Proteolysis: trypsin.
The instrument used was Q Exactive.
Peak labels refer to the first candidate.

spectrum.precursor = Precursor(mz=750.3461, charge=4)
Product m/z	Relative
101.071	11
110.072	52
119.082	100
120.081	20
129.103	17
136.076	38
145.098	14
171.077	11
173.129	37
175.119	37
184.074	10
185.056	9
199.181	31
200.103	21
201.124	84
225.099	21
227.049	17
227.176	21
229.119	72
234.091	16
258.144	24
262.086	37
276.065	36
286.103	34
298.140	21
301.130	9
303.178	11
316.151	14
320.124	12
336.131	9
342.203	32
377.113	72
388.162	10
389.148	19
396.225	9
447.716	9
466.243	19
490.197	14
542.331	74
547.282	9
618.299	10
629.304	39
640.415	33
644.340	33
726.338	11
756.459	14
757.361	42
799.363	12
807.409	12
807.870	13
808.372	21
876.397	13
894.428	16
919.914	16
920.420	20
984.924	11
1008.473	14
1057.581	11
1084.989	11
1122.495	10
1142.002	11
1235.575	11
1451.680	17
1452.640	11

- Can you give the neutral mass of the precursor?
  Mass (neutral) 2997.355 Da, computed as (m/z − 1.00728) × 4.

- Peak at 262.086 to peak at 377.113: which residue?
  The residue mass of aspartate (D) is 115.027, which matches the gap of 115.027.

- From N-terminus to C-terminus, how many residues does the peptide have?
  It has 24 residues.

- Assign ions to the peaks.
  101.071 (imm Q), 110.072 (imm H), 136.076 (imm Y), 175.119 (y1), 234.091 (a2), 262.086 (b2), 298.140 (int(LDS-18)), 303.178 (y2), 316.151 (int(LDS)), 342.203 (int(DLL)), 377.113 (b3), 388.162 (int(SHY)), 389.148 (int(C(+57.02)DL)), 447.716 (y6^2), 466.243 (y3), 490.197 (b4), 618.299 (y9^2), 629.304 (y4), 726.338 (y11^2), 757.361 (y5), 799.363 (y19^3), 807.870 (y12^2), 808.372 (y12^2 isotope), 876.397 (y13^2), 894.428 (y6), 919.914 (y14^2), 920.420 (y14^2 isotope), 1008.473 (y7), 1122.495 (y8), 1142.002 (y18^2), 1451.680 (y11)

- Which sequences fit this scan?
  TC(+57.02)DLLLDSIESHYTDLNNHQYYQR - 99%

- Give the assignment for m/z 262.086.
  What appears at m/z 262.086 is b2, namely the first 2 residues (TC), charge 1+.